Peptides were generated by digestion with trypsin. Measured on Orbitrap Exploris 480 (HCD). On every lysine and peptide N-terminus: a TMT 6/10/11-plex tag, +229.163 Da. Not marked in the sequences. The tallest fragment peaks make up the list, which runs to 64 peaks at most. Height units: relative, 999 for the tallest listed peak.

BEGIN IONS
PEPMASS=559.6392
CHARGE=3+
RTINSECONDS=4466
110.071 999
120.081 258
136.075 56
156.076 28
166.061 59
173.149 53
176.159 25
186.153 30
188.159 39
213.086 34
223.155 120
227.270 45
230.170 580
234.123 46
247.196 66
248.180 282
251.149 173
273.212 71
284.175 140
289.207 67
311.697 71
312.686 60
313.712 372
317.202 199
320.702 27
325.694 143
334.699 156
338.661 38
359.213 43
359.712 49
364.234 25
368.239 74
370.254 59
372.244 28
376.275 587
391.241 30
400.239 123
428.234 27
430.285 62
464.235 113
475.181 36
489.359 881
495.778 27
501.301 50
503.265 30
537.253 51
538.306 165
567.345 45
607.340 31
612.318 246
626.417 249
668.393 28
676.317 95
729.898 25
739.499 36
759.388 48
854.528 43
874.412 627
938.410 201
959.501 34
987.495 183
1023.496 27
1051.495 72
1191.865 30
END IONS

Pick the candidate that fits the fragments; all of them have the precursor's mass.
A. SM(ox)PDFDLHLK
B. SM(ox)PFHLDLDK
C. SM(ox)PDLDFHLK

Candidate A, SM(ox)PDFDLHLK.

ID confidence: 99%
Annotated peaks: 110.07 [imm. H], 120.08 [imm. F], 213.09 [PD internal], 223.16 [LH-CO internal], 230.17 [intact tag], 251.15 [LH internal], 289.21 [a1], 313.71 [y3 2+], 317.20 [b1], 364.23 [LHL internal], 370.25 [y4 2+], 376.28 [y1], 400.24 [b2-CH4SO], 464.24 [b2], 475.18 [PDFD internal], 489.36 [y2], 501.30 [y6 2+], 538.31 [parent-CH4SO 3+], 607.34 [y8 2+], 612.32 [b4-CH4SO], 626.42 [y3], 676.32 [b4], 739.50 [y4], 759.39 [b5-CH4SO], 854.53 [y5], 874.41 [b6-CH4SO], 938.41 [b6], 987.50 [b7-CH4SO], 1023.50 [a7], 1051.50 [b7]